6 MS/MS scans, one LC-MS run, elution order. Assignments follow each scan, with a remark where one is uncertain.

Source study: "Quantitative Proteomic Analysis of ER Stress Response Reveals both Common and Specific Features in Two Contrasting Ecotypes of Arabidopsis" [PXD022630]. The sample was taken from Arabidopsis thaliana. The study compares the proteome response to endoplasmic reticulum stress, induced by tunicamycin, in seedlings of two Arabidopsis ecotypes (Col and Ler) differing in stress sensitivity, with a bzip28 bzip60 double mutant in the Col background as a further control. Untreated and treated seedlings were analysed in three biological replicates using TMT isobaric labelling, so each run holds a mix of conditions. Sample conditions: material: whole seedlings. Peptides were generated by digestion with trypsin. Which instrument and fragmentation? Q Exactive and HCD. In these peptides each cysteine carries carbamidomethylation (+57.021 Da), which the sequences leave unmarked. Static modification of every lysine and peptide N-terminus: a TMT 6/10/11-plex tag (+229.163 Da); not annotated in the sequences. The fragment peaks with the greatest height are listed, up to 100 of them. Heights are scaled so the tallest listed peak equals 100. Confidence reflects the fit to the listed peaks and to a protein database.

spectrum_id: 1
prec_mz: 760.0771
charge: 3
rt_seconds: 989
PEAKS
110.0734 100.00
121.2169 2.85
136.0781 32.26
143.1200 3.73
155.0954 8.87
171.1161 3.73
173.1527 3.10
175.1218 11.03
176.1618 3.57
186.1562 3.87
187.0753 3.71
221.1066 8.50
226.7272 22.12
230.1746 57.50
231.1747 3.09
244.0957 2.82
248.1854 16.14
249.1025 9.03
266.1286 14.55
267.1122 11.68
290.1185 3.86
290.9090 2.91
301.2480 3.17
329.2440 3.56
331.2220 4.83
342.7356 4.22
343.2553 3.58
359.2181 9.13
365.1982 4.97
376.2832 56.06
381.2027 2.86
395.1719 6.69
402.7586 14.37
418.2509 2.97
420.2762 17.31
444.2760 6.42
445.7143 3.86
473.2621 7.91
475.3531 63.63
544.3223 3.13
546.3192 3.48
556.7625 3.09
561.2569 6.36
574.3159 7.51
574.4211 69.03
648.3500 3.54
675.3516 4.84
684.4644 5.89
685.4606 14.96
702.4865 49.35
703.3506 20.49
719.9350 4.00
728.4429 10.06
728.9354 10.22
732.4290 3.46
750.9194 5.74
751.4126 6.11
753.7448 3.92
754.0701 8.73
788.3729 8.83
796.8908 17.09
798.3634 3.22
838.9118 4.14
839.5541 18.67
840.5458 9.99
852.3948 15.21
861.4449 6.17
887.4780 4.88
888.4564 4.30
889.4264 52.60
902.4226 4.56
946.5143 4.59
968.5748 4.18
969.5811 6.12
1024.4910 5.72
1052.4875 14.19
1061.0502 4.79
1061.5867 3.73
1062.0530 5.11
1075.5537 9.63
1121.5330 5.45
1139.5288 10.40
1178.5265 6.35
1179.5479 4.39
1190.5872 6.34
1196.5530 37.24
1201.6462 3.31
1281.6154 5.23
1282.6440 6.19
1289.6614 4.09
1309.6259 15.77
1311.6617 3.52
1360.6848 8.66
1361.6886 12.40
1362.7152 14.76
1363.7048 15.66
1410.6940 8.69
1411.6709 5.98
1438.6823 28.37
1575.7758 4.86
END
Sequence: ENTEGEYSGLEHQVVK picked at isotope +1
Confidence: 99%
Assigned peaks: [(376.28, "y1"), (475.35, "y2"), (574.42, "y3"), (702.49, "y4"), (839.55, "y5"), (420.28, "y5 2+"), (968.57, "y6"), (359.22, "b1"), (473.26, "b2"), (574.32, "b3"), (703.35, "b4"), (889.43, "b6"), (1052.49, "b7"), (1139.53, "b8"), (1196.55, "b9"), (1309.63, "b10"), (1438.68, "b11"), (1575.78, "b12"), (788.37, "b12 2+"), (852.39, "b13 2+"), (684.46, "y4-H2O"), (685.46, "y4-NH3"), (750.92, "y11-NH3 2+"), (1121.53, "b8-H2O"), (1178.53, "b9-H2O"), (1179.55, "b9-NH3"), (331.22, "a1"), (546.32, "a3"), (1024.49, "a7"), (1410.69, "a11"), (753.74, "p-H2O 3+"), (754.07, "p-NH3 3+"), (143.12, "GL-CO internal"), (171.12, "GL internal"), (187.08, "EG internal"), (249.10, "EH-H2O internal"), (266.13, "HQ internal"), (267.11, "EH internal"), (365.20, "HQV internal"), (395.17, "EHQ internal"), (110.07, "imm. H"), (136.08, "imm. Y"), (230.17, "intact tag"), (231.17, "intact tag isotope"), (751.41, "y11-NH3 2+ isotope"), (840.55, "y5 isotope"), (969.58, "y6 isotope")]

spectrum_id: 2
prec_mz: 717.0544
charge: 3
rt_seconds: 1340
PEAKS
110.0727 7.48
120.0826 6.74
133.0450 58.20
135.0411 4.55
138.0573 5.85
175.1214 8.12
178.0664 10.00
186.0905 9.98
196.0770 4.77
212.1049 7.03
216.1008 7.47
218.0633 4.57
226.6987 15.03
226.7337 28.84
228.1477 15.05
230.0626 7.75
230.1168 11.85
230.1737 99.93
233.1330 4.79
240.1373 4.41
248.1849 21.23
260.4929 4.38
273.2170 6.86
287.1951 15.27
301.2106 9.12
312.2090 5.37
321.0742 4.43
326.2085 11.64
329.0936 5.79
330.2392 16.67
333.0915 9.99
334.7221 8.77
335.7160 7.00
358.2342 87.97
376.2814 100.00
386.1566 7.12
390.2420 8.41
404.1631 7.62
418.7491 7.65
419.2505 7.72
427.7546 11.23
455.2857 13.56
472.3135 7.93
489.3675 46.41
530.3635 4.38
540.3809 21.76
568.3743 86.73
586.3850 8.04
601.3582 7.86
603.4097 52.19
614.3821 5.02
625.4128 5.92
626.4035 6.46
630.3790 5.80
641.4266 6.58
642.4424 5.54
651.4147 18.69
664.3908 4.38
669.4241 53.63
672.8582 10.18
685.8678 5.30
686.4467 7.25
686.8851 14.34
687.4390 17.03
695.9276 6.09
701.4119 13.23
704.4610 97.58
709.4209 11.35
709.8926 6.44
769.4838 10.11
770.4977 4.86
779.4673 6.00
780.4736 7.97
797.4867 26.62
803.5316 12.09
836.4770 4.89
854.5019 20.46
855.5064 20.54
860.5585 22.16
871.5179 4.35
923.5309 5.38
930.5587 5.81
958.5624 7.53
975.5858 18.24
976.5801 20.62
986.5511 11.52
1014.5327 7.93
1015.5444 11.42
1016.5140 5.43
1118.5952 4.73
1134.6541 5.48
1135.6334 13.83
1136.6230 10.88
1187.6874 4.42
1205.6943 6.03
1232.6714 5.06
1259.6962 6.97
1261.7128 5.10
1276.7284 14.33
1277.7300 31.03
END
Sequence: GAPLTQGCCN[Deamidated]GVTNLK
Confidence: 90%
Assigned peaks: [(376.28, "y1"), (489.37, "y2"), (603.41, "y3"), (704.46, "y4"), (803.53, "y5"), (860.56, "y6"), (975.59, "y7"), (1135.63, "y8"), (287.20, "b1"), (358.23, "b2"), (455.29, "b3"), (568.37, "b4"), (669.42, "b5"), (797.49, "b6"), (854.50, "b7"), (1014.53, "b8"), (586.39, "y3-NH3"), (686.45, "y4-H2O"), (687.44, "y4-NH3"), (958.56, "y7-NH3"), (1118.60, "y8-NH3"), (651.41, "b5-H2O"), (779.47, "b6-H2O"), (780.47, "b6-NH3"), (836.48, "b7-H2O"), (330.24, "a2"), (540.38, "a4"), (641.43, "a5"), (769.48, "a6"), (986.55, "a8"), (186.09, "QG internal"), (212.10, "TQ-H2O internal"), (216.10, "TN internal"), (218.06, "GC internal"), (230.12, "TQ internal"), (321.07, "CC internal"), (333.09, "CN[Deamidated]G internal"), (133.05, "imm. C(cam)"), (230.17, "intact tag"), (770.50, "a6 isotope"), (855.51, "b7 isotope"), (976.58, "y7 isotope"), (1136.62, "y8 isotope")]

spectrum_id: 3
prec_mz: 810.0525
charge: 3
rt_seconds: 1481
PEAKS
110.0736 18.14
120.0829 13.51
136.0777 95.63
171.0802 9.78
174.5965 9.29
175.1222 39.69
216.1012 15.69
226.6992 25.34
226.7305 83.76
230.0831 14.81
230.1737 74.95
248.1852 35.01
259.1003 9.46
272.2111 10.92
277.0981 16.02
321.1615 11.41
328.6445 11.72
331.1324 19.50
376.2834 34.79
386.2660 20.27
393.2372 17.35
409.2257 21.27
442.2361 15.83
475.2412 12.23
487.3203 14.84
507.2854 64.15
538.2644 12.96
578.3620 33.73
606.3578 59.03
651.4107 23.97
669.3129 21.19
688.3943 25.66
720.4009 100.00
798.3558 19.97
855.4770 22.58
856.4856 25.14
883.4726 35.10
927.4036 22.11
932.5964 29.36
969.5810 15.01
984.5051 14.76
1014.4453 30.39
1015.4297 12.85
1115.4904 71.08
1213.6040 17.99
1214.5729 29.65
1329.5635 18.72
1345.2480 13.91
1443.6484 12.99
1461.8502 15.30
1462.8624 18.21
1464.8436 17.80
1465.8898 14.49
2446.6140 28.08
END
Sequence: YNVNYTNDVTSEEMEAYR picked at isotope +1
Confidence: 99%
Assigned peaks: [(175.12, "y1"), (409.23, "y3"), (538.26, "y4"), (669.31, "y5"), (798.36, "y6"), (927.40, "y7"), (1014.45, "y8"), (1115.49, "y9"), (1214.57, "y10"), (1329.56, "y11"), (1443.65, "y12"), (393.24, "b1"), (507.29, "b2"), (606.36, "b3"), (720.40, "b4"), (883.47, "b5"), (984.51, "b6"), (1213.60, "b8"), (321.16, "y2-NH3"), (578.36, "a3"), (855.48, "a5"), (216.10, "TN internal"), (230.08, "ND internal"), (259.10, "EE internal"), (331.13, "TND internal"), (136.08, "imm. Y"), (230.17, "intact tag"), (856.49, "a5 isotope")]

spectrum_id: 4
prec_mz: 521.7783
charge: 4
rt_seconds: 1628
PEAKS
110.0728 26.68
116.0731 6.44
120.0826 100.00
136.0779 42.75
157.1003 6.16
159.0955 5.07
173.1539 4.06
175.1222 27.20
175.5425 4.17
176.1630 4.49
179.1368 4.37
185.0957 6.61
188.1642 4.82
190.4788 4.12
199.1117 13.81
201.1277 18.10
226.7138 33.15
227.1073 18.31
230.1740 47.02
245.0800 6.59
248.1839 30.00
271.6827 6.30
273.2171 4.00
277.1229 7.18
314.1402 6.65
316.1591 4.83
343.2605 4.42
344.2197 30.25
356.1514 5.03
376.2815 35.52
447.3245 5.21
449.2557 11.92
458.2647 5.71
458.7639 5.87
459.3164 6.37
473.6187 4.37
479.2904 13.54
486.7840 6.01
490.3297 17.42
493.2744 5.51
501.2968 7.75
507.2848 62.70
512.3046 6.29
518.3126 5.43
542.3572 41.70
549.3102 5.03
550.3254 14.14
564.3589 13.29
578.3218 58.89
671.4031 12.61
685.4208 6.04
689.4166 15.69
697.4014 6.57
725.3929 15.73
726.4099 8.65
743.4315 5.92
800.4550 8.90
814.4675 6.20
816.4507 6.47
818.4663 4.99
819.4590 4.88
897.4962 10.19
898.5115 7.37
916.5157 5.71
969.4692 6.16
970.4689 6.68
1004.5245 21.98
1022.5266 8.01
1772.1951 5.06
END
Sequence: NYAFEDISPEETT[Dehydrated]K
Confidence: 70%
Close rivals: NYAFEDISPEET[Dehydrated]TK 10%
Assigned peaks for the leading candidate: [(376.28, "y1"), (459.32, "y2"), (689.42, "y4"), (818.47, "y5"), (458.26, "y6 2+"), (344.22, "b1"), (507.28, "b2"), (578.32, "b3"), (725.39, "b4"), (969.47, "b6"), (542.36, "y3-H2O"), (271.68, "y3-H2O 2+"), (671.40, "y4-H2O"), (800.46, "y5-H2O"), (897.50, "y6-H2O"), (449.26, "y6-H2O 2+"), (549.31, "y8-H2O 2+"), (479.29, "a2"), (550.33, "a3"), (697.40, "a4"), (157.10, "SP-CO internal"), (185.10, "SP internal"), (199.11, "PE-CO internal"), (201.13, "IS internal"), (227.11, "PE internal"), (245.08, "ED internal"), (277.12, "FE internal"), (314.14, "SPE internal"), (316.16, "DIS internal"), (356.15, "PEE internal"), (120.08, "imm. F"), (136.08, "imm. Y"), (230.17, "intact tag"), (458.76, "y6 2+ isotope"), (819.46, "y5 isotope"), (898.51, "y6-H2O isotope"), (970.47, "b6 isotope")]

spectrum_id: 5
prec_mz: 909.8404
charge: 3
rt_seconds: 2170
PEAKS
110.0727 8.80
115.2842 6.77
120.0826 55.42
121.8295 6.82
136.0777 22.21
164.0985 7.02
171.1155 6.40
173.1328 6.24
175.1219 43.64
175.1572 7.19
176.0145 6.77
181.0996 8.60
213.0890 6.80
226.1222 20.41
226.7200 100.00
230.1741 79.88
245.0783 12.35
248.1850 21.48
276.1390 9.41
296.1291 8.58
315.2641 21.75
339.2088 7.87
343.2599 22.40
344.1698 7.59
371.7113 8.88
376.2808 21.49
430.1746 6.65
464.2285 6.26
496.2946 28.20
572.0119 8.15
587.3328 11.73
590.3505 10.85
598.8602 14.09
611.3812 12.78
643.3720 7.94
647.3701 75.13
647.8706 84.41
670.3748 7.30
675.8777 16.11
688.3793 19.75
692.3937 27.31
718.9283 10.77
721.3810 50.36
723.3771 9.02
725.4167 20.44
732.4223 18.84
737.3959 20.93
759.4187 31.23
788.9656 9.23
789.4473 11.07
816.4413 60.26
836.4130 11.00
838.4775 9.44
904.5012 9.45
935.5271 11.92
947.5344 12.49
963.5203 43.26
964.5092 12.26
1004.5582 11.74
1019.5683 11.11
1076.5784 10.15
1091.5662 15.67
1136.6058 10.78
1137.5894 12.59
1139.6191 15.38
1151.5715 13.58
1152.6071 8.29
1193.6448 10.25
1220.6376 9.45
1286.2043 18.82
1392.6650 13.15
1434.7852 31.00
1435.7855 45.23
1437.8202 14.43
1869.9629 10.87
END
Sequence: IYADKEN[Deamidated]GIITLTDSGIGMTR
Confidence: 95%
Assigned peaks: [(175.12, "y1"), (721.38, "y7"), (836.41, "y8"), (1434.79, "y14"), (343.26, "b1"), (692.39, "b4"), (647.37, "b7 2+"), (675.88, "b8 2+"), (732.42, "b9 2+"), (788.97, "b10 2+"), (315.26, "a1"), (136.08, "imm. Y"), (230.17, "intact tag"), (647.87, "b7 2+ isotope"), (1435.79, "y14 isotope")]

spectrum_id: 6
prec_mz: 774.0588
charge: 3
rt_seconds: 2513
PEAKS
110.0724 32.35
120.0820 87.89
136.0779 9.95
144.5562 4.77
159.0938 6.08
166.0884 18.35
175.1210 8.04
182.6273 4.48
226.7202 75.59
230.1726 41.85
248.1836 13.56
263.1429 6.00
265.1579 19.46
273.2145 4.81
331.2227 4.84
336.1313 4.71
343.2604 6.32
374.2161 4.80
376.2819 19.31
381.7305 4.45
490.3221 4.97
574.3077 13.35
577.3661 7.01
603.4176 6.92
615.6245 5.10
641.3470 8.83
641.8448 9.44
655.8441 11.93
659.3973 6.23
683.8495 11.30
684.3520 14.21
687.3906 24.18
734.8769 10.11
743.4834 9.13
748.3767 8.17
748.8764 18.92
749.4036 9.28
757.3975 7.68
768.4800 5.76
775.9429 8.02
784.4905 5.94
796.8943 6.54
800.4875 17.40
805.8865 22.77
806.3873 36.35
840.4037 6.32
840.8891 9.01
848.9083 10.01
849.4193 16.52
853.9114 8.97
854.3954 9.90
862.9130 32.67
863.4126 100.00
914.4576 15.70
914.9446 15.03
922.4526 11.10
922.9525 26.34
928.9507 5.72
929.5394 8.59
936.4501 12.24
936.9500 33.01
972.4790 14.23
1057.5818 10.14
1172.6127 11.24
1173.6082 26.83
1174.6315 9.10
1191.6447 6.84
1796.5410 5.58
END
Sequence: TENLIQEDHGEDNFAIVF
Confidence: 99%
Assigned peaks: [(166.09, "y1"), (265.16, "y2"), (331.22, "b1"), (574.31, "b3"), (687.39, "b4"), (800.49, "b5"), (1057.58, "b7"), (1172.61, "b8"), (683.85, "b10 2+"), (748.38, "b11 2+"), (805.89, "b12 2+"), (862.91, "b13 2+"), (936.45, "b14 2+"), (922.45, "y16-NH3 2+"), (796.89, "b12-H2O 2+"), (853.91, "b13-H2O 2+"), (854.40, "b13-NH3 2+"), (659.40, "a4"), (110.07, "imm. H"), (120.08, "imm. F"), (230.17, "intact tag"), (684.35, "b10 2+ isotope"), (806.39, "b12 2+ isotope")]